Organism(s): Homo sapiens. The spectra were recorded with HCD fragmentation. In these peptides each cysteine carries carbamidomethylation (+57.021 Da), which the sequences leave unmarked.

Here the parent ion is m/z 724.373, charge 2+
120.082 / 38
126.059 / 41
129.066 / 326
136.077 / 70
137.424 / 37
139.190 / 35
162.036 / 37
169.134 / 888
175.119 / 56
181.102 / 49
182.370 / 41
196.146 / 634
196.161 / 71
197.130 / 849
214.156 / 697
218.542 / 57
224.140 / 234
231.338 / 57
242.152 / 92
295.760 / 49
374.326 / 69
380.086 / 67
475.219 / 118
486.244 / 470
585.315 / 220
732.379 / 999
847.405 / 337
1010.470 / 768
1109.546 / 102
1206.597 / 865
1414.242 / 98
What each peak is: {"175.119": "y1 +R", "486.244": "y4 +SHS", "585.315": "y5 +V", "732.379": "y6 +F", "847.405": "y7 +D", "1010.470": "y8 +Y", "1109.546": "y9 +V", "1206.597": "y10 +P", "242.152": "b2 +QI", "224.140": "b2-18", "214.156": "a2", "169.134": "internal PV-28", "197.130": "internal PV", "475.219": "internal PVYD", "120.082": "Imm-F", "136.077": "Imm-Y"}
Candidate peptides:
1. QIPVYDFVSHSR (99%)
Formula: C66H98N18O19
Theoretical neutral mass: 1446.7256 Da
Backbone bonds with an ion: 8 of 11
Organism: Homo sapiens
Neutral mass: 1446.731 Da